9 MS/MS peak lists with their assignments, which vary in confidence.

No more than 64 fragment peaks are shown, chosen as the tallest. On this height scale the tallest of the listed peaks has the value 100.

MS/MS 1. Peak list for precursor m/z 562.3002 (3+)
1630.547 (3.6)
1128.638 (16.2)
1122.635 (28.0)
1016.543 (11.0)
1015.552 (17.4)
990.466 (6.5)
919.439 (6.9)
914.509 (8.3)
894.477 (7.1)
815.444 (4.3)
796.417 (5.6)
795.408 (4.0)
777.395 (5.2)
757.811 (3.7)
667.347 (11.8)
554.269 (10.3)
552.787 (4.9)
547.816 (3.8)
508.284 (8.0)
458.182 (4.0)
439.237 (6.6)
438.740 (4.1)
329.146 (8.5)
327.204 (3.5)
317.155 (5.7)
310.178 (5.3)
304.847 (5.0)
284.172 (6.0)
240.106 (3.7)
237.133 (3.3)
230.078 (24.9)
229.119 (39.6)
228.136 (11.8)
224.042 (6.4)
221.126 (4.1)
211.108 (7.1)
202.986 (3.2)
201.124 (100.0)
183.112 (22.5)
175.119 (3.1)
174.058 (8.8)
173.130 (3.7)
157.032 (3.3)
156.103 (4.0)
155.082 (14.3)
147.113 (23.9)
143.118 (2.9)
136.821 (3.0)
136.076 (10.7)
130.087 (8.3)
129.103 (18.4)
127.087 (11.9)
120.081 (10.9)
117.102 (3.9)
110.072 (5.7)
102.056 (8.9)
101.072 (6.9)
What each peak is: y1 +K (147.113), y7 (815.444), y8 +V (914.509), y9 +T (1015.552), y9++ (508.284), y10 +L (1128.638), b2 +VE (229.119), b4 +DN (458.182), y1-H2O (129.103), y1-NH3 (130.087), b2-H2O (211.108), a2 (201.124), int NVL (327.204), int DNV (329.146), immonium Q (101.072), immonium E (102.056)
Hits:
#1 VEDNVLTVAR(+14.02)PSDQK - low, 50%
#2 VEDNVLTVARPSD(+14.02)QK - very low, 35%
Localization is not certain.
Protein match: Large ribosomal subunit protein uL6 (rplF, P46898) | Organism: Bacillus subtilis

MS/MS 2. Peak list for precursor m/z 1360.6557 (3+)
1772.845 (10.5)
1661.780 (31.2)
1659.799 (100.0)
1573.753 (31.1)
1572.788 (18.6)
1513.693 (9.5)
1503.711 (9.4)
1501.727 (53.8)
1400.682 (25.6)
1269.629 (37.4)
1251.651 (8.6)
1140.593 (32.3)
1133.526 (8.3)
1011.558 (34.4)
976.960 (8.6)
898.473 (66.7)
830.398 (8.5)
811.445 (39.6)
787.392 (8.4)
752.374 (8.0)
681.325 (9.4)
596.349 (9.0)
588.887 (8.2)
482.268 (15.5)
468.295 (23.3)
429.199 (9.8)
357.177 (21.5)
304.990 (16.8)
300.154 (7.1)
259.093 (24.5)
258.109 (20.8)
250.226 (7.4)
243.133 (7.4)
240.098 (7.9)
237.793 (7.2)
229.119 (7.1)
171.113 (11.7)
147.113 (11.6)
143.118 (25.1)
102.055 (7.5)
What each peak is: y1 +K (147.113), y4 +HLA (468.295), y5 +Q (596.349), y8 +GSA (811.445), y9 +S (898.473), y10 +I (1011.558), y11 +E (1140.593), y12 +Q(+0.98) (1269.629), y13 +M (1400.682), y14 +T (1501.727), y15 +A (1572.788), y16 +S (1659.799), y16++ (830.398), y32++ (1661.780), b2 +GL (171.113), b3 +E (300.154), b4 +E (429.199), y12-H2O (1251.651), a2 (143.118), int VE (229.119), int EQ-H2O (240.098), int LE (243.133), int EQ (258.109), int EE (259.093), int VEQ (357.177), immonium E (102.055)
Hits:
#1 GLEESIESINQHTDGQAAAVEQISATMQ(+0.98)EISGSAQHLAK - high, 90%
Mods: deamidation on Q28 | Chemical formula: C169H275N49O66S | Precursor mass error: +1.5 ppm | Intensity explained: 80% | Bonds covered: 16 of 38 | Protein match: Putative sensory transducer protein YfmS (yfmS, O06477) | Organism: Bacillus subtilis

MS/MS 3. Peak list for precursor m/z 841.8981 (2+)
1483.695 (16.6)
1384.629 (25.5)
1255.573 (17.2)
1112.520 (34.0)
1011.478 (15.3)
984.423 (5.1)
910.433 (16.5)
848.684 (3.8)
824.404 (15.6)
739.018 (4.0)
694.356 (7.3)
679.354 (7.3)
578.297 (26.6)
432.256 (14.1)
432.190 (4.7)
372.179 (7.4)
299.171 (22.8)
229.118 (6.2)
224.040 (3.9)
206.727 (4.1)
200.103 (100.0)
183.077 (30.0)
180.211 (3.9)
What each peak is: y3 +REK (432.256), y5 +FD (694.356), y7 +SE (910.433), y8 +T (1011.478), y9 +T (1112.520), y10 +E(+14.02) (1255.573), y11 +E (1384.629), y12 +V (1483.695), b2 +AQ (200.103), b3 +V (299.171), b2-NH3 (183.077), int VE (229.118), int VEE(+14.02) (372.179)
Hits:
#1 AQVEE(+14.02)TTSEFDREK - high, 85%
#2 AQVE(+14.02)ETTSEFDREK - very low, 5%
Localization is not certain.
Mods: methylation on E5 | Chemical formula: C70H111N19O29 | Precursor mass error: +1.3 ppm | Intensity explained: 80% | Bonds covered: 8 of 13 | Protein match: Chaperonin GroEL (groEL, P28598) | Organism: Bacillus subtilis

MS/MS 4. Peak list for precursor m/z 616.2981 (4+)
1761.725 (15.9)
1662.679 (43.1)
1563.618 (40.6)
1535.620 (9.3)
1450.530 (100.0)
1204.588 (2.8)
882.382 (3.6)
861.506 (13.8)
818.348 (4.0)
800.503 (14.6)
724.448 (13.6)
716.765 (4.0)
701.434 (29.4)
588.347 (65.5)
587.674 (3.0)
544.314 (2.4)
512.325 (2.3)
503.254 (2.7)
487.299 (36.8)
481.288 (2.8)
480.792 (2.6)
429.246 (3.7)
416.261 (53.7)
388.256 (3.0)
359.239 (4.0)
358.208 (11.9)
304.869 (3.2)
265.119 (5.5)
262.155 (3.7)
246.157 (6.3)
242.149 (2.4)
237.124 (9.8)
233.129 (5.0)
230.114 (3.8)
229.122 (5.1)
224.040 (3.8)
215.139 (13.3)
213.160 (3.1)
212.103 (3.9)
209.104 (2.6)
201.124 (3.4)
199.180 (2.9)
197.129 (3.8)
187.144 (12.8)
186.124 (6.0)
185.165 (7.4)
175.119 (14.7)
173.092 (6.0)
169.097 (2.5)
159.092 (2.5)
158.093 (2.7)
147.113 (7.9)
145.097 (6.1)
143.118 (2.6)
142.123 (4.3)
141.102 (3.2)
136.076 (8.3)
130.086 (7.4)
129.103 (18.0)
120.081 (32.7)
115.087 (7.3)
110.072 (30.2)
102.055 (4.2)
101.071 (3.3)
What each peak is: y1 +R (175.119), y2 +A (246.157), y3 +I (359.239), y4 +G (416.261), y5 +A (487.299), y6 +T (588.347), y7 +I (701.434), y8 +V (800.503), b2 +IT (215.139), b14 (1450.530), b15 +I (1563.618), b16 +V (1662.679), y1-NH3 (158.093), b2-H2O (197.129), a2 (187.144), a15 (1535.620), int TA-CO (145.097), int TA (173.092), int IV-CO (185.165), int TAG-H2O (212.103), int IV (213.160), int TAG (230.114), int AGI (242.149), immonium Y (136.076)
Hits:
#1 ITGTSNYEDTAGSDIVVITAGIAR with a calcium ion in place of two protons (+37.947 Da); the site is not settled - low, 40%

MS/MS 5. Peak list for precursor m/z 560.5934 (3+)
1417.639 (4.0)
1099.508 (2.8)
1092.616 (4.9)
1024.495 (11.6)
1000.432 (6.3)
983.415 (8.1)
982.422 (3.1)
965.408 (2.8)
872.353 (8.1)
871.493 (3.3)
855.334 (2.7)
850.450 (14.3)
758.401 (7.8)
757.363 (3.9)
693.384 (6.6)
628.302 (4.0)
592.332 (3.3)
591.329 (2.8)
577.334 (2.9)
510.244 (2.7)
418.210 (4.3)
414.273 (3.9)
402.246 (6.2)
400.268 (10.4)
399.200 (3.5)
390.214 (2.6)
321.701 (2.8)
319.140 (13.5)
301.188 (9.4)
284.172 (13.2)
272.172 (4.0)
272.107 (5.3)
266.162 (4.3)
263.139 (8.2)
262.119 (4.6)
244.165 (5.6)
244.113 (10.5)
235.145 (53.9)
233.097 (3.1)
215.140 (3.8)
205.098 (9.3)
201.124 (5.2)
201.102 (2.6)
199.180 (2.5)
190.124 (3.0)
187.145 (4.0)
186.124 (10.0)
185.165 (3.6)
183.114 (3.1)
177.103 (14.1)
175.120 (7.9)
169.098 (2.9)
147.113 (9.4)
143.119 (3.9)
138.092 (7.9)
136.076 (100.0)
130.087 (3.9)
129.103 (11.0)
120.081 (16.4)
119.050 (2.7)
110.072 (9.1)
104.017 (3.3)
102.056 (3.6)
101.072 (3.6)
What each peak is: y1 +K (147.113), y2 +H (284.172), y3 +N(+0.98) (399.200), y5 +TQ (628.302), y8 +QDE (1000.432), y9 +V (1099.508), y12 +GFN (1417.639), b2 +YV (263.139), y1-H2O (129.103), y1-NH3 (130.087), y2-H2O (266.162), y8-H2O (982.422), y8-NH3 (983.415), a2 (235.145), int GF-CO (177.103), int GF (205.098), int FN (262.119), int GFN (319.140), int VGFN (418.210), immonium Q (101.072), immonium E (102.056), immonium H (110.072), immonium F (120.081), immonium Y (136.076)
Hits:
#1 YVGFNVQDETQN(+0.98)HK - very high, 98%
Mods: deamidation on N12 | Chemical formula: C73H106N20O26 | Precursor mass error: -0.2 ppm | Intensity explained: 60% | Bonds covered: 7 of 13 | Protein match: Negative regulator of genetic competence ClpC/MecB (clpC, P37571) | Organism: Bacillus subtilis

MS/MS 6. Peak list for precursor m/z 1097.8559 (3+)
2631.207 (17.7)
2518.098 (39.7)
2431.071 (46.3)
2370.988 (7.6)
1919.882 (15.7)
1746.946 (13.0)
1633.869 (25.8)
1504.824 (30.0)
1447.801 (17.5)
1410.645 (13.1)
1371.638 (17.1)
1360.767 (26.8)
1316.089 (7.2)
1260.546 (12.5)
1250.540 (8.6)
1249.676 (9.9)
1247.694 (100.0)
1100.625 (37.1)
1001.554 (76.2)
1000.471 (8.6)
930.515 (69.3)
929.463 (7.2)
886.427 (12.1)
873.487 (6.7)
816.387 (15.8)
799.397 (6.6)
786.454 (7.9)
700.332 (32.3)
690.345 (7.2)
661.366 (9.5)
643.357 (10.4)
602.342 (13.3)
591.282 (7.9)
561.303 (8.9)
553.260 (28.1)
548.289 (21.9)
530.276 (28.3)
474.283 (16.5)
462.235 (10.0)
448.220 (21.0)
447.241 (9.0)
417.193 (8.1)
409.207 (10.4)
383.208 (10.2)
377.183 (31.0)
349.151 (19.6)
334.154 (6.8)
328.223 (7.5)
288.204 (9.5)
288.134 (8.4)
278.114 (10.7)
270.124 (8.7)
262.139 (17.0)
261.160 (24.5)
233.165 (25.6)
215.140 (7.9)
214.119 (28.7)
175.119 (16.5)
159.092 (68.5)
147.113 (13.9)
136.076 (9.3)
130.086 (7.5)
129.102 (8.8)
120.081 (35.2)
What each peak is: y1 +K (147.113), y2 +D (262.139), y3 +F (409.207), y5 +GS (553.260), y6 +F (700.332), y7 +V (799.397), y8 +S (886.427), y9 +N (1000.471), y12 +EEI (1371.638), y24 (2431.071), y25 +S (2518.098), y26 +L (2631.207), y26++ (1316.089), b2 +LF (261.160), b3 +W (447.241), b4 +T (548.289), b5 +L (661.366), b13 (1410.645), y1-H2O (129.102), y1-NH3 (130.086), y25-H2O++ (1250.540), b4-H2O (530.276), b5-H2O (643.357), a2 (233.165), int TL (215.140), int WT-H2O (270.124), int WT (288.134), int TLL (328.223), int FW (334.154), int NSVF (448.220), immonium F (120.081), immonium W (159.092)
Hits:
#1 LFWTLLSPNGGGEPTGALAEEINSVFGSFDK and a calcium ion in place of two protons (+37.947 Da), position not fixed by the fragments - high, 90%
Protein match: Superoxide dismutase [Mn] (sodA, P54375) | Organism: Bacillus subtilis

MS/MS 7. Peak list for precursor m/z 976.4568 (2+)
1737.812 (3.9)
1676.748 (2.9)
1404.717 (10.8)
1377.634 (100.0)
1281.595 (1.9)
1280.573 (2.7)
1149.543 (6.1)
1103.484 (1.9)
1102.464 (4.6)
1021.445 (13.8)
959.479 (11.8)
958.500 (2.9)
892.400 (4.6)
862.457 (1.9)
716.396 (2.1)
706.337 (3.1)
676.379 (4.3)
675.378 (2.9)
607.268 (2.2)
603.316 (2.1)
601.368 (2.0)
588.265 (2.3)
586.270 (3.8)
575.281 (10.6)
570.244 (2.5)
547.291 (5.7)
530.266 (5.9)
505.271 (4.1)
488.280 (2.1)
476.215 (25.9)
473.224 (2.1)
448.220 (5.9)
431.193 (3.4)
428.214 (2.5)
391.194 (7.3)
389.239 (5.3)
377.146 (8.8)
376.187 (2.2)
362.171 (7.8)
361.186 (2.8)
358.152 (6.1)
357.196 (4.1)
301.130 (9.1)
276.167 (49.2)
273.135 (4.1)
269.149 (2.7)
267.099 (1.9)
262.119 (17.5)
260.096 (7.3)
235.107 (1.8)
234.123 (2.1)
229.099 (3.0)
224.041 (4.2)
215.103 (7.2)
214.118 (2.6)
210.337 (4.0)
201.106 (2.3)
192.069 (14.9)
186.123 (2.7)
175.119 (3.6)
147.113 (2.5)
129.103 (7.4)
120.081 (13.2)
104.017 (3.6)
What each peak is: none
Hits: unknown

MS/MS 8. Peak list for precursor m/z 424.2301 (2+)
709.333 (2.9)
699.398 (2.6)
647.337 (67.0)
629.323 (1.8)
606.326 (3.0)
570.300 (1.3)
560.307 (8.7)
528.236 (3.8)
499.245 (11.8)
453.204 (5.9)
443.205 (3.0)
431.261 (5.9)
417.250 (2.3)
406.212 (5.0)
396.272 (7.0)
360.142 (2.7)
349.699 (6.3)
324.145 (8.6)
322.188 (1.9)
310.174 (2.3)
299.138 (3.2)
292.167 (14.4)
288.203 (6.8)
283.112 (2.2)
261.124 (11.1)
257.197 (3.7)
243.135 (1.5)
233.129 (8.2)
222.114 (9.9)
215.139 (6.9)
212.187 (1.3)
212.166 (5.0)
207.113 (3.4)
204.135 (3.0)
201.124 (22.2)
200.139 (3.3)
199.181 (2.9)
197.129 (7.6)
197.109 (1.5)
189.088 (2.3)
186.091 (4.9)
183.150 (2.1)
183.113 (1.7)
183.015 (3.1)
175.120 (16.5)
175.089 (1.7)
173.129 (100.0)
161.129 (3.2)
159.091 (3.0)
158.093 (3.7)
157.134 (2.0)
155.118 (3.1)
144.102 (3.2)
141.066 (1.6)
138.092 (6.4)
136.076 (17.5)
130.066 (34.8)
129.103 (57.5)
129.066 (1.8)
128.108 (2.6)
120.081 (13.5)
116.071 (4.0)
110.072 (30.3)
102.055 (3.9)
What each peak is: y1 +R (175.120), y2 +I (288.203), y3 +E(+14.02) (431.261), y4 +E (560.307), y5 +S (647.337), b2 +SL (201.124), y1-NH3 (158.093), y5-H2O (629.323), b2-H2O (183.113), a2 (173.129), int SEE(+14.02) (360.142), immonium E (102.055)
Hits:
#1 SLSEE(+14.02)IR - moderate, 75%
#2 SLSE(+14.02)EIR - very low, 15%
Localization is not certain.
Protein match: Lactate utilization protein B (lutB, O07021) | Organism: Bacillus subtilis

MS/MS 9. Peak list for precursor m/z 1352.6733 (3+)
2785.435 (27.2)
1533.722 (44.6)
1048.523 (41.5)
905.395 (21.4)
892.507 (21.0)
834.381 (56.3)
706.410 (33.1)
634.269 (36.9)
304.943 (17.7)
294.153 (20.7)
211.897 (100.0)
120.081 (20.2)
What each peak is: y5 (634.269), y7 +TV (834.381), y9 +TI (1048.523), y13 (1533.722), b9 (905.395)
Hits:
#1 VYGDDGGQLPPKEADIVIEQVNAIENELTITVDEENK via the M+1 peak - low, 55%

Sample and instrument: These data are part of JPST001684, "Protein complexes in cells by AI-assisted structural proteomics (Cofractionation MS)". Species sampled: Bacillus subtilis subsp. subtilis str. 168. Protease used: trypsin. Run on Q Exactive.